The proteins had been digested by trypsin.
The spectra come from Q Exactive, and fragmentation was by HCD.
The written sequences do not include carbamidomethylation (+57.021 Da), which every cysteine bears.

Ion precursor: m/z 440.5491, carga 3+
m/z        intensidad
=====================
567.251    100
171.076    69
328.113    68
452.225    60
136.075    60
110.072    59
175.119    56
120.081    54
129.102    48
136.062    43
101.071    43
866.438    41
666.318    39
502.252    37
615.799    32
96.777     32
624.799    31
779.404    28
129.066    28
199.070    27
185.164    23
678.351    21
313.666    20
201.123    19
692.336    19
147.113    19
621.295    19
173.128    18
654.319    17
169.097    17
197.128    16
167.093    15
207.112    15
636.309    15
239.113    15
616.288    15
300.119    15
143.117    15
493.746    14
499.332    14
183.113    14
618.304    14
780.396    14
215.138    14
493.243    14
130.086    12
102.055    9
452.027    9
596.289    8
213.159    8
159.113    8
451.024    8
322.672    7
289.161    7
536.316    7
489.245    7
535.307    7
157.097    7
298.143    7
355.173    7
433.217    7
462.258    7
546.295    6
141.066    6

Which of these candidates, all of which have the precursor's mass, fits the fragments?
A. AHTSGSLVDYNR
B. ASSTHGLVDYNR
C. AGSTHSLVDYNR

Choice C, AGSTHSLVDYNR. b and y ions matched: 9 for A, 8 for B and 12 for C.

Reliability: 99%
Matched peaks: 101.071 a(2) | 110.072 imm(H) | 129.066 b(2) | 136.075 imm(Y) | 173.128 int SL-28 | 175.119 y(1) | 183.113 int SL-18 | 185.164 int LV-28 | 201.123 int SL | 213.159 int LV | 239.113 int TH | 289.161 y(2) | 452.225 y(3) | 493.243 y(8)-18^2 | 493.746 y(8)-18^2 iso1 | 502.252 y(8)^2 | 567.251 y(4) | 596.289 y(10)^2 | 615.799 y(11)-18^2 | 616.288 y(11)-17^2 | 624.799 y(11)^2 | 636.309 b(7)-18 | 654.319 b(7) | 666.318 y(5) | 779.404 y(6) | 866.438 y(7)